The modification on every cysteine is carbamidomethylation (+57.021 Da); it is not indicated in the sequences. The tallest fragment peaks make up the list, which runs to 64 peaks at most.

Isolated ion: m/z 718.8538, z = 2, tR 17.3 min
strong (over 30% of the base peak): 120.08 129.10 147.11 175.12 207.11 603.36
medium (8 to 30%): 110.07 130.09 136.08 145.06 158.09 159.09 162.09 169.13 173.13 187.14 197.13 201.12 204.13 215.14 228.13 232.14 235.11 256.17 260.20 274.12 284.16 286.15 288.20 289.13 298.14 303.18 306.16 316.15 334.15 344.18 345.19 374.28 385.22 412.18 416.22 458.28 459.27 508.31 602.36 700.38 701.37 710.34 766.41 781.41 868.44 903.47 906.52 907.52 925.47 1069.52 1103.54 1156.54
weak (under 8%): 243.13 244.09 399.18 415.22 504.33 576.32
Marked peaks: 147.11 y1 +K; 204.13 y2 +G; 766.41 y7; 903.47 y8 +H; 1103.54 y10 +EA; 334.15 b2 +WF; 129.10 y1-H2O; 130.09 y1-NH3; 306.16 a2; 710.34 prec-NH3(2+); 110.07 Imm-H; 120.08 Imm-F; 136.08 Imm-Y; 159.09 Imm-W
Candidates, best first:
  WFEAHYGQTLGK (leaning, 65%)

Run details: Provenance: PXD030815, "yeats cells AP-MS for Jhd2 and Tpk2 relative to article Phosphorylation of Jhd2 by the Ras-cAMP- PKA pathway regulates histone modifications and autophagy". Organism of origin: Saccharomyces cerevisiae. Yeast grown in YPD to OD600 1.0; bead-beater lysis; anti-FLAG or IgG bead pull-down of tagged bait; on-bead reduction, alkylation, trypsin digestion; C18 desalting; nanoLC (PepMap C18, 70 min gradient) on Q Exactive HF, DDA; Proteome Discoverer search with phosphosites. Experimental condition: material: affinity-purified protein complexes from cell lysate; medium: YPD rich medium; time: grown to OD600 1.0; extract: anti-FLAG or IgG bead affinity purification, on-bead trypsin digest. Cleaved with trypsin. Setup: Q Exactive HF, HCD.